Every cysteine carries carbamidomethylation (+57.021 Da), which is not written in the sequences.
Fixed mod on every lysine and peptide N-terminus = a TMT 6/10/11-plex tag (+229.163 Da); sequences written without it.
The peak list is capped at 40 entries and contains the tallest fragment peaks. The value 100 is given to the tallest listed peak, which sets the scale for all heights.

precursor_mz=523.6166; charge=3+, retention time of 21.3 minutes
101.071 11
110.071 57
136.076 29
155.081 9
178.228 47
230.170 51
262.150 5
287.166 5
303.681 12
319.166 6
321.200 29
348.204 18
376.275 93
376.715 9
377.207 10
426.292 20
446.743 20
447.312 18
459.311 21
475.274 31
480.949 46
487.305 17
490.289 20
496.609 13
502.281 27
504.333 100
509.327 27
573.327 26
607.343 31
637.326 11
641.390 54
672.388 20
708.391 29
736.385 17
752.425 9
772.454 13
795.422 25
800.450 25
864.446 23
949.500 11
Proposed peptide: M[Oxidation]LM[Oxidation]YQHQK (99%)
Calculated monoisotopic mass: 1567.8257 Da | Precursor error: +1.5 ppm | Bonds covered: 6 of 7 | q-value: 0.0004 | Protein: tRNA (guanine(26)-N(2))-dimethyltransferase (Trmt1, A0A140UHW6) | Observed mass: 1567.828 Da | Order taken from the database: Y4-Q5
Identified fragments:
* 376.28 = y1
* 504.33 = y2
* 641.39 = y3
* 321.20 = y3^2
* 377.21 = b1
* 490.29 = b2
* 637.33 = b3
* 487.31 = y2-17
* 752.43 = y4-17
* 376.72 = y4-17^2
* 426.29 = b2-64
* 573.33 = b3-64
* 736.39 = b4-64
* 864.45 = b5-64
* 502.28 = precursor-64^3
* 101.07 = immonium Q
* 110.07 = immonium H
* 136.08 = immonium Y
* 230.17 = intact tag

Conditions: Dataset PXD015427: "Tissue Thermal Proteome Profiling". The sample originates from Rattus norvegicus. Digestion of the proteins employed trypsin. The mass spectrometer used was Q Exactive, with HCD as the fragmentation method.